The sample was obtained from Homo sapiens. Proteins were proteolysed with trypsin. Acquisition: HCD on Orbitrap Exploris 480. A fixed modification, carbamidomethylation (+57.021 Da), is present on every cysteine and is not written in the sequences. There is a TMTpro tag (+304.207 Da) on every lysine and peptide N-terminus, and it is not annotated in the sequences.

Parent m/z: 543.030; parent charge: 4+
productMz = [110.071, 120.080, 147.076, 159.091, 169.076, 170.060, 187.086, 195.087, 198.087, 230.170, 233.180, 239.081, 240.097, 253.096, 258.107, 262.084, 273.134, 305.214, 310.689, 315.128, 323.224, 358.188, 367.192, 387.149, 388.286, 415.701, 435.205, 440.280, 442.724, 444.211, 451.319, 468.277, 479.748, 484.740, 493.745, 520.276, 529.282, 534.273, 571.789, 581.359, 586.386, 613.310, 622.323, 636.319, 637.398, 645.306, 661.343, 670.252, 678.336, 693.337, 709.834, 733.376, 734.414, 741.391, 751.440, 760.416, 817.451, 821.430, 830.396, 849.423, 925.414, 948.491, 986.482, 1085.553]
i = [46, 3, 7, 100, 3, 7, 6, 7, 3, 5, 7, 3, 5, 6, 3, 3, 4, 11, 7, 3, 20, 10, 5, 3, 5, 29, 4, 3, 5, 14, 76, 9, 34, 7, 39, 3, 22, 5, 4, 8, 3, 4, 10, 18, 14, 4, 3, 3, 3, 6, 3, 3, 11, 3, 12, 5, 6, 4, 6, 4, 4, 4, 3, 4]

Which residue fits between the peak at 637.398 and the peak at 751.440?
The gap comes to 114.042. The residue that fits is asparagine (N), residue mass 114.043.

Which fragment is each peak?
{"159.09": "imm W", "451.32": "y1+", "110.07": "imm H", "493.75": "b7++", "415.70": "b5++", "636.32": "b9++", "444.21": "b6++", "637.40": "y2+", "751.44": "y3+", "734.41": "y3-NH3+", "305.21": "intact tag", "358.19": "b4++", "484.74": "b7-H2O++", "310.69": "y2-NH3++", "830.40": "b5+", "534.27": "b8-H2O++", "1085.55": "b8+", "435.21": "b6-H2O++", "262.08": "internal M(+15.99)N", "387.15": "internal DDGV", "709.83": "b10++", "986.48": "b7+"}

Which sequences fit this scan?
HGTDDGVVWM(+15.99)NWK
Assignment confidence: 0.99
Competing matches: none found

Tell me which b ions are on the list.
b4, b5, b6, b7, b8, b9 and b10.

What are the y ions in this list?
y1, y2 and y3.

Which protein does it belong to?
Fibrinogen beta chain (FGB, P02675), residues 459 to 471.